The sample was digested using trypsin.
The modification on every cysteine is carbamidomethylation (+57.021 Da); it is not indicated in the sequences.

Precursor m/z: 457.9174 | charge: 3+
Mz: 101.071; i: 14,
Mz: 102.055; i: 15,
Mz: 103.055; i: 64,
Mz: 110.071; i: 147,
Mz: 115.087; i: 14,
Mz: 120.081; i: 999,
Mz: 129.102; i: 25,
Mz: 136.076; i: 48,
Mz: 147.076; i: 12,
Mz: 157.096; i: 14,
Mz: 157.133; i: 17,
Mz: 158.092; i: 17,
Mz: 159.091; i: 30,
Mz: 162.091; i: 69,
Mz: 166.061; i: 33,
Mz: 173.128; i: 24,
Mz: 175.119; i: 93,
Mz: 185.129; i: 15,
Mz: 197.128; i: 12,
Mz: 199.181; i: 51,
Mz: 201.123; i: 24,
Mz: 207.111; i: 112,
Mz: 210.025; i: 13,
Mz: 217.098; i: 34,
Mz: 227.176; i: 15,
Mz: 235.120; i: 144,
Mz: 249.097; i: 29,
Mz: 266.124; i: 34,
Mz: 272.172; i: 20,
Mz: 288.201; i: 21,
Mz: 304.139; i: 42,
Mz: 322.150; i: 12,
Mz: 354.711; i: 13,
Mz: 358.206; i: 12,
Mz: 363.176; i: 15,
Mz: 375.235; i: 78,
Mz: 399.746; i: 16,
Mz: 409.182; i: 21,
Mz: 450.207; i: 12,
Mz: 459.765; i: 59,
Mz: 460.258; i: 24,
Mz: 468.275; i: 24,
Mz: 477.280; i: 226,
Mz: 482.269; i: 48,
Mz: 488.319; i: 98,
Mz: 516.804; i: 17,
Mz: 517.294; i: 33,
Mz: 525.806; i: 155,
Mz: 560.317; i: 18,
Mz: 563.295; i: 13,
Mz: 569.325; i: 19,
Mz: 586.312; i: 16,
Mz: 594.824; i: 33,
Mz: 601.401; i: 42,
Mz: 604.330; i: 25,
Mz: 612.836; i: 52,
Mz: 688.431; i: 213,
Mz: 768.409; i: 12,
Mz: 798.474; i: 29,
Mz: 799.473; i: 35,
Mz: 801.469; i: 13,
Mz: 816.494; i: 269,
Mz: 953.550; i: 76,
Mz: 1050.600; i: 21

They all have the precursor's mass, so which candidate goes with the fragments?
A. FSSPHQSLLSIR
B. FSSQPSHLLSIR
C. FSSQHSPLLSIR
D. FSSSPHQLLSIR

FSSPHQSLLSIR, listed as A.

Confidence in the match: 99%
Annotation: 120.081 F immonium; 816.494 y7; 477.280 y8^2; 688.431 y6; 525.806 y9^2; 110.071 H immonium; 235.120 int PH; 207.111 a2; 488.319 y4; 175.119 y1; 375.235 y3; 953.550 y8; 612.836 y11^2; 199.181 int LL-CO; 304.139 int SPH-H2O; 601.401 y5; 799.473 y7-NH3; 266.124 int HQ; 217.098 b2-H2O; 517.294 y9-NH3^2; 798.474 y7-H2O; 604.330 y11-NH3^2; 468.275 y8-H2O^2; 201.123 int SL; 173.128 int SL-CO; 409.182 int SSPH; 288.201 y2; 1050.600 y9; 569.325 y10^2; 560.317 y10-H2O^2; 158.092 y1-NH3; 516.804 y9-H2O^2; 399.746 y7-H2O^2; 363.176 int PHQ; 227.176 int LL; 101.071 Q immonium; 563.295 int PHQSL; 450.207 int SPHQ; 358.206 y3-NH3; 322.150 int SPH